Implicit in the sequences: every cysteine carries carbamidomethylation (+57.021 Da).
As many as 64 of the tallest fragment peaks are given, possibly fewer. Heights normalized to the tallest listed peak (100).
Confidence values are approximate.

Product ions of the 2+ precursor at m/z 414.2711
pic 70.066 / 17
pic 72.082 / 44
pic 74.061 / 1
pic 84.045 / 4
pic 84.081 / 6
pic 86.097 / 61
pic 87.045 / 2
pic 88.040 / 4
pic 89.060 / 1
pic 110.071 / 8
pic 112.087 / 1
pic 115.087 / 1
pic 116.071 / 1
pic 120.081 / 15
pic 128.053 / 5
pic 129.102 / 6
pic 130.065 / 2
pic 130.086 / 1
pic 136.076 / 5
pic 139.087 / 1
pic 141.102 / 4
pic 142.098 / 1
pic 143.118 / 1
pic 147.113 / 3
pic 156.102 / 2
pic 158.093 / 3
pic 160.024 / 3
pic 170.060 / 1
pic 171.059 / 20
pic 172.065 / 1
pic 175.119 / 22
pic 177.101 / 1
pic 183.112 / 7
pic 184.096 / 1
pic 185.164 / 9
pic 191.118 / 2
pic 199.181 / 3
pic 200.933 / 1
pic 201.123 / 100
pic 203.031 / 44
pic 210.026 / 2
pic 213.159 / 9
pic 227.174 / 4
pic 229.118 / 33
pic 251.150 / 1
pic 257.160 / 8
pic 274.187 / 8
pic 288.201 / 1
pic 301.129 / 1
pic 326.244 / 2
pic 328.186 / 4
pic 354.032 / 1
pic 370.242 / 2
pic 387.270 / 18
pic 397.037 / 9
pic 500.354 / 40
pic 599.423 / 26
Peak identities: 201.123: a2 | 86.097: imm(L/I) | 72.082: imm(V) | 500.354: y4 | 229.118: b2 | 599.423: y5 | 175.119: y1 | 387.270: y3 | 185.164: int LV-CO | 213.159: int LV | 257.160: y2-NH3 | 274.187: y2 | 227.174: int LI | 88.040: a1 | 328.186: b3 | 199.181: int LI-CO | 158.093: y1-NH3 | 326.244: int LVL | 370.242: y3-NH3 | 112.087: imm(R-NH3)
Proposed peptides:
- DLVLIVR [95%]
Calculated mass: 826.5276 Da; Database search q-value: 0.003; Protein: acetate--CoA ligase (LOC100808939, I1N846); Position in protein: 683-689; Species: Glycine max

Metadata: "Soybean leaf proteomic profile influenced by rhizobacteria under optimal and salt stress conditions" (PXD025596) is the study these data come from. Origin (species): Glycine max. The sample: material: leaf; setting: growth chamber, vermiculite; time: 28 days after planting. Proteins were digested with trypsin. Which instrument? Q Exactive HF.